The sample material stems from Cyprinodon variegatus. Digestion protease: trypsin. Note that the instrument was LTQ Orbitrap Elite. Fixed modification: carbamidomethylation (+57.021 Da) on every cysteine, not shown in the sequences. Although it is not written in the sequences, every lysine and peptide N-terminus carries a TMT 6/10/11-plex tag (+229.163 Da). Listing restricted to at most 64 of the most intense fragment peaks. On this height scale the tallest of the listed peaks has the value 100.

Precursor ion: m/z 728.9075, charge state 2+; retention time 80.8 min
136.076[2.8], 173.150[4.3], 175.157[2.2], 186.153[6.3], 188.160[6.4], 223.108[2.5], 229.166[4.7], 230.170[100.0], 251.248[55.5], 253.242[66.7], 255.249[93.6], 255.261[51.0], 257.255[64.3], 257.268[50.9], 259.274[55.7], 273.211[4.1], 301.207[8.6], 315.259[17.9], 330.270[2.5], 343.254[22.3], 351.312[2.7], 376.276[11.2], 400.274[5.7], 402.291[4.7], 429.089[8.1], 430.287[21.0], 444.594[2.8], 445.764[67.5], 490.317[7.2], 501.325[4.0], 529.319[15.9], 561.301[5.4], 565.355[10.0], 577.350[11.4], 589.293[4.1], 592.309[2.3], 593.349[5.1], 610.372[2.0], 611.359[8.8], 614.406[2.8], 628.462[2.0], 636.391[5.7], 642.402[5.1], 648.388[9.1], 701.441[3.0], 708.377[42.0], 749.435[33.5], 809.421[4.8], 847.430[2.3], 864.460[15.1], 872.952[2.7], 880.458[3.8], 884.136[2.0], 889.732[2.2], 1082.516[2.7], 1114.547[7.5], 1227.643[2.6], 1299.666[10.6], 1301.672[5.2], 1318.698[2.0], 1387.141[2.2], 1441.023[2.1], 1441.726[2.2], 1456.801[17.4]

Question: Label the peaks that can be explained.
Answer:
376.276	y(1) +K
490.317	y(2) +N
577.350	y(3) +S
648.388	y(4) +A
749.435	y(5) +T
864.460	y(6) +N[Deamidated]
1114.547	y(8) +SY
343.254	b(1) +L
430.287	b(2) +S
593.349	b(3) +Y
708.377	b(4) +N[Deamidated]
809.421	b(5) +T
880.458	b(6) +A
847.430	y(6)-NH3
315.259	a(1)
402.291	a(2)
565.355	a(3)
1456.801	precursor
136.076	imm(Y)
230.170	cleaved tag

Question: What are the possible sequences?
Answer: LSYN[Deamidated]TASNK [confident]

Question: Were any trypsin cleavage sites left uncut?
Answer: No missed sites.

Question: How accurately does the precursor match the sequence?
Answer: m/z calculated: 728.9060. Resulting error: +2.0 ppm.

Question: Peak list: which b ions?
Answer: b1, b2, b3, b4, b5 and b6.